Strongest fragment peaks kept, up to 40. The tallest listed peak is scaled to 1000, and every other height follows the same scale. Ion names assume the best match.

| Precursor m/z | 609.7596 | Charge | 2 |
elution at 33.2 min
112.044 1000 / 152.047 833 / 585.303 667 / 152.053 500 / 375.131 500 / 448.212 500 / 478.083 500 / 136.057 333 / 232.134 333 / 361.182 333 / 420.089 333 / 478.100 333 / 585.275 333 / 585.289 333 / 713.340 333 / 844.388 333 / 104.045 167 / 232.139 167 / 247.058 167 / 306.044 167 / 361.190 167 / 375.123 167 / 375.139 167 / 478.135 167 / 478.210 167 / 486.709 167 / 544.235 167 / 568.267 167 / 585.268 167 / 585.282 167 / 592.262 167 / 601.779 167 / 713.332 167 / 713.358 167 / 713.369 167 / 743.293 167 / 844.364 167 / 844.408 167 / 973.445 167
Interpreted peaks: y2 232.139, y3 361.182, b3 375.131, y4 448.212, y8-NH3²⁺ 478.210, y9²⁺ 544.235, y5 585.275, y6 713.332, y7 844.364
Top candidate: MDQMQHSEGR
Confidence in the match: 99%
Modified residues: none
Error: +10.6 ppm
Backbone bonds with an ion: 7 of 9
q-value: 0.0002
Measured neutral mass: 1217.505 Da
Residues whose order the peaks leave open: D2-Q3, G9-R10

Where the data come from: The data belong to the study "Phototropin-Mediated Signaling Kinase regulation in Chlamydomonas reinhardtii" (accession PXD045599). Origin (species): Chlamydomonas reinhardtii. Digestion enzyme: trypsin. Analysis was carried out on TripleTOF 5600.